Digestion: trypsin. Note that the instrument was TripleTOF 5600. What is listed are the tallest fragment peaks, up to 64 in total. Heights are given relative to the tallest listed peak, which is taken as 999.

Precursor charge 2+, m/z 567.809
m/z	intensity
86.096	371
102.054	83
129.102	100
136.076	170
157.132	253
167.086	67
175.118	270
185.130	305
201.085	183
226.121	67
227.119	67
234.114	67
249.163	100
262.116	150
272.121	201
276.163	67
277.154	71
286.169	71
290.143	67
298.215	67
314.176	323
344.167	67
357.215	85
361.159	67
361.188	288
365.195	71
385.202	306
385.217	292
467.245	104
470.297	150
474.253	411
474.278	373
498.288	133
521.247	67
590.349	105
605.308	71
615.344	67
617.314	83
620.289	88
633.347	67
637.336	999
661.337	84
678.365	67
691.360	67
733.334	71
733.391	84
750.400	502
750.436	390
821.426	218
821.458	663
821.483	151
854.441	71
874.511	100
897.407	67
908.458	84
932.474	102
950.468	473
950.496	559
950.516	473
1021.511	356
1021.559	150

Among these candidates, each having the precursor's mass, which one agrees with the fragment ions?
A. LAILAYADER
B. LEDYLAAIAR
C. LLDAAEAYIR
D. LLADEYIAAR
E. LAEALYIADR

The answer is E. The number of matched b and y ions is 5 for A, 2 for B, 3 for C, 4 for D and 12 for E.

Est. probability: 99%
Peaks accounted for: y1 175.118, y2 290.143, y3 361.188, y5 637.336, y6 750.400, y7 821.458, y8 950.496, y9 1021.511, b2 185.130, b3 314.176, b4 385.202, b5 498.288, y6-NH3 733.391, y8-H2O 932.474, y8-NH3++ 467.245, a2 157.132, a4 357.215, a5 470.297, internal-AE 201.085, internal-AEA 272.121, internal-LY 277.154, immonium L/I 86.096, immonium E 102.054, immonium Y 136.076